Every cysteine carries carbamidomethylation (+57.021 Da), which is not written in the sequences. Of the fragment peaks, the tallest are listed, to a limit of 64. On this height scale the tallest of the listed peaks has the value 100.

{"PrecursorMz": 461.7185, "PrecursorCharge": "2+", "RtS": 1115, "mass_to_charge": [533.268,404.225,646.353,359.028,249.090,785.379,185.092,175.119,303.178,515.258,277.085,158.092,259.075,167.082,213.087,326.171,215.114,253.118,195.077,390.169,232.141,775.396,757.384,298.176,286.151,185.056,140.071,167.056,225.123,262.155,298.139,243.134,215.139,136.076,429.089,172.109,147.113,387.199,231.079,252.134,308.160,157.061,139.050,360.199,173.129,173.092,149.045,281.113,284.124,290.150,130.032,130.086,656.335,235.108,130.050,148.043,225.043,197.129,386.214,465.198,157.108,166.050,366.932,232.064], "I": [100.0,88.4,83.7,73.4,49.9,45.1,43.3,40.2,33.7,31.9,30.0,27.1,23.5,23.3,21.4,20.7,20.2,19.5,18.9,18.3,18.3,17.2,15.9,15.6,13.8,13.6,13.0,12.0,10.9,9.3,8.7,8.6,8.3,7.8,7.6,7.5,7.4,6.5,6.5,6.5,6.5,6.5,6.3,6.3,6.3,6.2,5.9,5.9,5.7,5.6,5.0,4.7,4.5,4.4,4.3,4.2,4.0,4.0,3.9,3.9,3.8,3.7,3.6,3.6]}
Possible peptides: {"M[Oxidation]ELETAGR": "99%"}
Precursor error: -0.1 ppm
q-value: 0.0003
Neutral mass: 921.422 Da
Fragment ions:
| m/z | ion |
|---|---|
| 157.108 | y1-H2O |
| 158.092 | y1-NH3 |
| 173.092 | TA internal |
| 175.119 | y1 |
| 213.087 | b2-CH4SO |
| 215.114 | y2-NH3 |
| 215.139 | EL-CO internal |
| 225.123 | EL-H2O internal |
| 232.141 | y2 |
| 243.134 | EL internal |
| 249.090 | a2 |
| 259.075 | b2-H2O |
| 277.085 | b2 |
| 286.151 | y3-NH3 |
| 303.178 | y3 |
| 326.171 | b3-CH4SO |
| 386.214 | y4-H2O |
| 387.199 | y4-NH3 |
| 390.169 | b3 |
| 404.225 | y4 |
| 515.258 | y5-H2O |
| 533.268 | y5 |
| 646.353 | y6 |
| 757.384 | y7-H2O |
| 775.396 | y7 |

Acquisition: The material is from Equus caballus. Recorded for this sample: material: synovial fluid; health: healthy; collection: post mortem, abattoir; extract: ProteoMiner low-abundance protein enrichment, on-bead tryptic digest. Cleavage enzyme: trypsin. Instrument used: Q Exactive.